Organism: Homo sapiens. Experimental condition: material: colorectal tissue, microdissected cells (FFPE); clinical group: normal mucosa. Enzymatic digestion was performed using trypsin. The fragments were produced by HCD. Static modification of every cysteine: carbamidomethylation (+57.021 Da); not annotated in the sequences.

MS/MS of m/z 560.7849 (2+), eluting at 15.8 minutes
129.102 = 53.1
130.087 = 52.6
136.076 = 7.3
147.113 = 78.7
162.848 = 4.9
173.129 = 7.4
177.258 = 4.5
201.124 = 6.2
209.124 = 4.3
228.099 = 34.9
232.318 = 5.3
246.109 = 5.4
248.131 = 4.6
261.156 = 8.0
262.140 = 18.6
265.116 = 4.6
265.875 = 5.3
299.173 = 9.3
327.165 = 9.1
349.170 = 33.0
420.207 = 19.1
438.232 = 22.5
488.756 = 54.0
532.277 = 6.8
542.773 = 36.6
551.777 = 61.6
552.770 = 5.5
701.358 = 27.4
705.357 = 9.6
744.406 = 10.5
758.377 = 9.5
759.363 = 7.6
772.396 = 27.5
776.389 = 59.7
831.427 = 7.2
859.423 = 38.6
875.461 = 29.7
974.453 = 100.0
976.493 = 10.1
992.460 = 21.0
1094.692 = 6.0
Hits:
* GSTVAREASDK: 99%
Formula: C44H77N15O19 | Precursor error: +2.9 ppm | Matched intensity: 85% | Backbone bonds with an ion: 9 of 10 | Measured neutral mass: 1119.555 Da
Marked peaks: 129.102 = y1-H2O | 130.087 = y1-NH3 | 147.113 = y1 | 173.129 = internal-TV-CO | 201.124 = internal-TV | 228.099 = b3-H2O | 246.109 = b3 | 262.140 = y2 | 327.165 = b4-H2O | 349.170 = y3 | 420.207 = y4 | 438.232 = y8++ | 488.756 = y9++ | 532.277 = y10++ | 551.777 = precursor-H2O++ | 701.358 = b7 | 705.357 = y6 | 758.377 = y7-H2O | 759.363 = y7-NH3 | 772.396 = b8 | 776.389 = y7 | 831.427 = a9 | 859.423 = b9 | 875.461 = y8 | 974.453 = b10 | 976.493 = y9